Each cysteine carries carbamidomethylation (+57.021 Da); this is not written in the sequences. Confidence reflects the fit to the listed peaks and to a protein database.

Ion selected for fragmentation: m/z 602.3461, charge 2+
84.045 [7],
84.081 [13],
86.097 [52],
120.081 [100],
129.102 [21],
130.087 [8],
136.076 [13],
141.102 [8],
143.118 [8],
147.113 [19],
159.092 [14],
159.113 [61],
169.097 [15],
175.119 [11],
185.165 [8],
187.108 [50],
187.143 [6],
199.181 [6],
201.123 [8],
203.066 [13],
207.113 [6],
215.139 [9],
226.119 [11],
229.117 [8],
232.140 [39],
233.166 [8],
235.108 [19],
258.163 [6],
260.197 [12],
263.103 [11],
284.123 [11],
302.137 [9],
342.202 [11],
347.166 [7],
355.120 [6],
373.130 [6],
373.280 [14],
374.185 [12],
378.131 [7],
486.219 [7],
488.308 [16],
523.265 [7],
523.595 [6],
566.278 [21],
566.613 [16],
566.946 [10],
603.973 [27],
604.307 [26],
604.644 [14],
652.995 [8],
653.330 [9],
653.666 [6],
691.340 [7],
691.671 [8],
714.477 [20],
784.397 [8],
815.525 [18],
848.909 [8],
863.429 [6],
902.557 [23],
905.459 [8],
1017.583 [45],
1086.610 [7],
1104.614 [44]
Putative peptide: VSDSTIIDLLK
Match confidence: almost certain
Lower-ranked matches: none
Mods: none
Formula: C53H94N12O19
Calculated monoisotopic mass: 1202.6758 Da
Error: +1.5 ppm
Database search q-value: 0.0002
Protein's organism: Psylliodes chrysocephalus
Residues whose order the peaks leave open: none
Interpreted peaks:
84.045 [7] none,
84.081 [13] K-NH3 immonium,
86.097 [52] L/I immonium,
120.081 [100] none,
129.102 [21] y1-H2O,
130.087 [8] y1-NH3,
136.076 [13] none,
141.102 [8] none,
143.118 [8] none,
147.113 [19] y1,
159.092 [14] none,
159.113 [61] a2,
169.097 [15] b2-H2O,
175.119 [11] none,
185.165 [8] none,
187.108 [50] b2,
187.143 [6] internal-TI-CO,
199.181 [6] none,
201.123 [8] internal-ID-CO,
203.066 [13] internal-SD,
207.113 [6] none,
215.139 [9] internal-TI,
226.119 [11] none,
229.117 [8] internal-ID,
232.140 [39] none,
233.166 [8] none,
235.108 [19] none,
258.163 [6] none,
260.197 [12] y2,
263.103 [11] none,
284.123 [11] b3-H2O,
302.137 [9] b3,
342.202 [11] internal-IID,
347.166 [7] none,
355.120 [6] none,
373.130 [6] none,
373.280 [14] y3,
374.185 [12] none,
378.131 [7] none,
486.219 [7] none,
488.308 [16] y4,
523.265 [7] none,
523.595 [6] none,
566.278 [21] none,
566.613 [16] none,
566.946 [10] none,
603.973 [27] none,
604.307 [26] none,
604.644 [14] none,
652.995 [8] none,
653.330 [9] none,
653.666 [6] none,
691.340 [7] none,
691.671 [8] none,
714.477 [20] y6,
784.397 [8] none,
815.525 [18] y7,
848.909 [8] none,
863.429 [6] none,
902.557 [23] y8,
905.459 [8] none,
1017.583 [45] y9,
1086.610 [7] y10-H2O,
1104.614 [44] y10

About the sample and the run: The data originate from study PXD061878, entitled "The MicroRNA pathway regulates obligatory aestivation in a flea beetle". Derived from Psylliodes chrysocephalus. Digestion was done with trypsin. These are HCD spectra acquired on Q Exactive.